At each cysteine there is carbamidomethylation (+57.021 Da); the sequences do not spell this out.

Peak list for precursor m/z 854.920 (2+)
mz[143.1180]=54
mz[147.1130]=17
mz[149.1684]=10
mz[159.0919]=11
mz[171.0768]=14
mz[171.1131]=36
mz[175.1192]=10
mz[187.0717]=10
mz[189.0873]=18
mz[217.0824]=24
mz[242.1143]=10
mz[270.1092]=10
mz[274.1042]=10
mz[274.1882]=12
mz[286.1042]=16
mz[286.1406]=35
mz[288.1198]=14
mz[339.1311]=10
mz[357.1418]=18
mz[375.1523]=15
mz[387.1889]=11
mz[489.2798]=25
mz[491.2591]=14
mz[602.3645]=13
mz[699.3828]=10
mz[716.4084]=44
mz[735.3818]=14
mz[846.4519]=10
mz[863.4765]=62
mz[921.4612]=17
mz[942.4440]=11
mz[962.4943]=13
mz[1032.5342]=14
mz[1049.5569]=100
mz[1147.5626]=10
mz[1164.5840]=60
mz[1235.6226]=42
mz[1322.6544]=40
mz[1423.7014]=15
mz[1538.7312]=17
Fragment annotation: 147.1130 y1; 489.2798 y4; 602.3645 y5; 716.4084 y6; 863.4765 y7; 1049.5569 y8; 1164.5840 y9; 1235.6226 y10; 1322.6544 y11; 1423.7014 y12; 1538.7312 y13; 171.1131 b2; 286.1406 b3; 387.1889 b4; 699.3828 y6-NH3; 846.4519 y7-NH3; 1032.5342 y8-NH3; 1147.5626 y9-NH3; 143.1180 a2; 171.0768 int(TS-H2O); 187.0717 int(AD); 189.0873 int(TS); 217.0824 int(DT); 270.1092 int(ADT-H2O); 274.1042 int(SAD); 288.1198 int(ADT); 375.1523 int(ADTS); 159.0919 imm W
Match: VADTSADWFNIRGEK
Confidence: confident
PTMs: none | Intensity explained: 83% | Cleavages seen: 11 of 14 | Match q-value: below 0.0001 | Protein match: Autotransporter domain-containing protein (HMPREF0397_1440, D5RE05) | Residues: 28-42 | Taxon: Fusobacterium nucleatum | Observed mass: 1707.825 Da

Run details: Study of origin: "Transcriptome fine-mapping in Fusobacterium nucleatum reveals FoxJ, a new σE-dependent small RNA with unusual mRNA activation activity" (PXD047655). Origin (species): Fusobacterium nucleatum subsp. nucleatum ATCC 23726. The sample: strain: ATCC 23726; material: cells; genome: NZ_CP028109.1. The protease here was trypsin. MS instrument: Orbitrap Fusion | fragmentation: HCD.